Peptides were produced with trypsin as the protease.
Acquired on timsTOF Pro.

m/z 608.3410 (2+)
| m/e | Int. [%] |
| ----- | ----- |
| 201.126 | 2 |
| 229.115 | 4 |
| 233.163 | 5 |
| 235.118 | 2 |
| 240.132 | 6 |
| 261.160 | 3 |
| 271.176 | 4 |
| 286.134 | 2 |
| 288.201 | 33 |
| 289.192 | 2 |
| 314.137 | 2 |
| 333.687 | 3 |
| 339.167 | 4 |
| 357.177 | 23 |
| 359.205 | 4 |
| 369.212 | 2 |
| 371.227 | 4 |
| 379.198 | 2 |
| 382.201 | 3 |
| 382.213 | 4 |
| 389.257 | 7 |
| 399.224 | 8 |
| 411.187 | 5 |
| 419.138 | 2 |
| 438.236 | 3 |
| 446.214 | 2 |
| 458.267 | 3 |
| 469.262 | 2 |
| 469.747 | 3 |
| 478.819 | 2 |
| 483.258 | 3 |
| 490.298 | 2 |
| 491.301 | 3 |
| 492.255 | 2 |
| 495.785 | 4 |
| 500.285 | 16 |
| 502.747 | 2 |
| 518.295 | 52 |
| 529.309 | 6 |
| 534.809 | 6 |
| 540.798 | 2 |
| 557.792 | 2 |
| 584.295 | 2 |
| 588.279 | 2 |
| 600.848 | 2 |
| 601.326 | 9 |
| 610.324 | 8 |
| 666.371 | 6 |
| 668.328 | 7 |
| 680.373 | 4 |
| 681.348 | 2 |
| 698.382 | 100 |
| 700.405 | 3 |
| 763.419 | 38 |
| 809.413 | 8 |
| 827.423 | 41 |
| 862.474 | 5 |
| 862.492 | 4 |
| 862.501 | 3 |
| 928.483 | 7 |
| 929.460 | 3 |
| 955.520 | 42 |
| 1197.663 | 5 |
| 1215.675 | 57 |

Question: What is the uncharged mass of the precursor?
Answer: The expression (m/z − 1.00728) × 2 evaluates to 1214.667 Da.

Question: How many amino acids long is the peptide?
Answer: The peptide is 10 residues long.

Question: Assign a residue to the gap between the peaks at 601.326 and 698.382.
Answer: The observed gap, 97.056, agrees with the residue mass of proline (P), 97.053.

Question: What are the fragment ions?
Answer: y2 288.201 | y4 500.285 | y5 601.326 | y6 698.382 | y7 827.423 | y8 955.520 | y9++ 534.809 | b2 261.160 | b3 389.257 | b4 518.295 | b8 928.483 | y2-NH3 271.176 | y4-NH3 483.258 | y5-NH3 584.295 | y6-H2O 680.373 | y6-NH3 681.348 | y7-H2O 809.413 | y8-H2O++ 469.262 | y8-NH3++ 469.747 | a2 233.163 | precursor 1215.675 | internal TPD 314.137 | internal LKE 371.227 | internal PTPD 411.187

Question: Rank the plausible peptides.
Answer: FLKEPTPDIR
Confidence: almost certain

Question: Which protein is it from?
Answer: DNA-directed DNA polymerase (CCNA_03867, A0A0H3CCP5), residues 12 to 21.

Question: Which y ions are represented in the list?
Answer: y2, y4, y5, y6, y7, y8 and y9.